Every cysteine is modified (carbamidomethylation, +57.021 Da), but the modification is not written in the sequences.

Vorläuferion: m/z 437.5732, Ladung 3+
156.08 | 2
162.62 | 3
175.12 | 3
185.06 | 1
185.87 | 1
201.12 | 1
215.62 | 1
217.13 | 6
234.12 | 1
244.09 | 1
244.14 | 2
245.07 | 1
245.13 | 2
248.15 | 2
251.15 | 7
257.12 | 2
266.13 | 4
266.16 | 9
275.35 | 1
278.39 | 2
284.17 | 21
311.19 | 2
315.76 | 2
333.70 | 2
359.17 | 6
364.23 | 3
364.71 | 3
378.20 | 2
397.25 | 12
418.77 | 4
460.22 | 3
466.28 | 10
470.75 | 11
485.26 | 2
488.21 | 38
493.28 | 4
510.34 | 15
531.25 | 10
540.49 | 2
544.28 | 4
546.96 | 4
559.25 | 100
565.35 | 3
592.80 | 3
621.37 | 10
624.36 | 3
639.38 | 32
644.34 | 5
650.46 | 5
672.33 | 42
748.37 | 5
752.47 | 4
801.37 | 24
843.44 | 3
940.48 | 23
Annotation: y2 +HK 284.17; y3 +L 397.25; y5 +KN 639.38; b2 +SL 201.12; b6 672.33; y2-H2O 266.16
Putative peptide: SLELDNKNLHK (confidence 0.80); something else (confidence 0.20)
Precursor neutral mass: 1309.698 Da

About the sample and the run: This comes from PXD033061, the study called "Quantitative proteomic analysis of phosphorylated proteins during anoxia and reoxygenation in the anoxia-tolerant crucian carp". The sample was sourced from Carassius carassius. Recorded for this sample: material: brain; extract: phosphopeptides (TiO2 enrichment). The sample was digested using trypsin. Mass spectrometer: Q Exactive.